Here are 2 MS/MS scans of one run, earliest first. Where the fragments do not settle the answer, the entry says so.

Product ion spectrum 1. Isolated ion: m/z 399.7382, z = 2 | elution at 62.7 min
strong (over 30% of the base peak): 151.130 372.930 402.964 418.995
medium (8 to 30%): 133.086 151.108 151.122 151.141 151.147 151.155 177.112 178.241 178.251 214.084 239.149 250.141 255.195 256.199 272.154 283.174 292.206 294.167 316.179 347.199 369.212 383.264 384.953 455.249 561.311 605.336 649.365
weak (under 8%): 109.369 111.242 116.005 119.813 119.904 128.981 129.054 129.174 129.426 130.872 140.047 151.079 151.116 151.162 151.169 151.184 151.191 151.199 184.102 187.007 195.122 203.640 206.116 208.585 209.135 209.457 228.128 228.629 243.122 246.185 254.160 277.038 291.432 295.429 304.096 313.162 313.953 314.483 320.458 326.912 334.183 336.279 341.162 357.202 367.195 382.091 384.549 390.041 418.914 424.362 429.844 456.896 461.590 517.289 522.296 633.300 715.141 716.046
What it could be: no peptide assigned

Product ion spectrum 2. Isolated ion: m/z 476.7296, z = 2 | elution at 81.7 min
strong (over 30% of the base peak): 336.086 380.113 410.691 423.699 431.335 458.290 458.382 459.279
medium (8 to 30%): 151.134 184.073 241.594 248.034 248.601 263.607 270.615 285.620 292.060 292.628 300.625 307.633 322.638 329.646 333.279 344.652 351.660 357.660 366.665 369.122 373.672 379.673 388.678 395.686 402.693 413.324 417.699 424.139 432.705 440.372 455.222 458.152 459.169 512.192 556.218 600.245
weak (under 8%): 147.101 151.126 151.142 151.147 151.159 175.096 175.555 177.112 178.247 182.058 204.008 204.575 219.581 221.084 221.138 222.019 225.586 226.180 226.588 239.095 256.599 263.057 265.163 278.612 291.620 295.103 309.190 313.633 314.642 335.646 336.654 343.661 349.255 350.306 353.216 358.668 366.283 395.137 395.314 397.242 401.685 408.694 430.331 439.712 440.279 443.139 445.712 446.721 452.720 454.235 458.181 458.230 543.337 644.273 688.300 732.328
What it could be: unidentified

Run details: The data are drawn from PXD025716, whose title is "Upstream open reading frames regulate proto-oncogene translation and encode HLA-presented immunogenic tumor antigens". organism=Homo sapiens. Recorded for this sample: material: CD34-enriched hematopoietic progenitor cells from mobilized blood; clinical group: benign (no hematological malignancy); extract: HLA class I peptides (W6/32 immunoaffinity); method: nano-LC-MS/MS, Orbitrap Fusion Lumos, CID, positive. The spectra come from peptides that were not subjected to protease digestion. Peptide fragmentation: CID.